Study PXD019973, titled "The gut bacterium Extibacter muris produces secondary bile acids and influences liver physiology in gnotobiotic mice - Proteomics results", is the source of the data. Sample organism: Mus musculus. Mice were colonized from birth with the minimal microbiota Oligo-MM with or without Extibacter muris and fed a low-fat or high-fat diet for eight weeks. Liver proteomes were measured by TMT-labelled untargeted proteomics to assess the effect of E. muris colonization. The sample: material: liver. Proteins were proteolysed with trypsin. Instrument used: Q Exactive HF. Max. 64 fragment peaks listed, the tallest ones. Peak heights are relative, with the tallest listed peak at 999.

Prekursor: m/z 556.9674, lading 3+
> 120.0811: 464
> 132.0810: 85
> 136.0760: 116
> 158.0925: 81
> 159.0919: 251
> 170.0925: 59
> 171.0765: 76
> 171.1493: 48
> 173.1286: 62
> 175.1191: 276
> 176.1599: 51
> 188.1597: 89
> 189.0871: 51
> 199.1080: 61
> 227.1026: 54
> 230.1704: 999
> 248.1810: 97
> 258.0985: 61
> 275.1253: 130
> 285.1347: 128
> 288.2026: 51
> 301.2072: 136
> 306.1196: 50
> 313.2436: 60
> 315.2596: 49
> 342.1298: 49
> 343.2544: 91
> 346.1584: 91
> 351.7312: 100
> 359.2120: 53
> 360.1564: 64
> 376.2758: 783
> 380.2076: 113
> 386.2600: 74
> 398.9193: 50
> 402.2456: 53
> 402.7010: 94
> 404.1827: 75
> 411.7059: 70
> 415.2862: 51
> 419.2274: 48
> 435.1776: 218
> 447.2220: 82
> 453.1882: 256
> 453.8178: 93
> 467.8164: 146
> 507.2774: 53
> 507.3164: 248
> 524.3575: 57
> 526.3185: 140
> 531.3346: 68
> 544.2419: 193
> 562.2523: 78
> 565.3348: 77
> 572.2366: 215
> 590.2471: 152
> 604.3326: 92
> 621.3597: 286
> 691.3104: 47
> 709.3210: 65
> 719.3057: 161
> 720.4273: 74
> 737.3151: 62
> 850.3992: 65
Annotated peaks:
y1 376.2758
y2 507.3164
y3 621.3597
y4 720.4273
b3 453.1882
b4 590.2471
b5 737.3151
b6 850.3992
y3-17 604.3326
b3-18 435.1776
b4-18 572.2366
b5-18 719.3057
b5-18^2+ 360.1564
a4 562.2523
a5 709.3210
HH internal 275.1253
HF internal 285.1347
Imm-F 120.0811
Imm-W 159.0919
whole tag 230.1704
Ranking:
#1 EWHHFLVVNMK[+229.1629]	0.99
Chemical formula: C76[13C]4H118N19[15N]O17S
Theoretical neutral mass: 1667.8809 Da
Matched intensity: 57%
Neutral mass: 1667.880 Da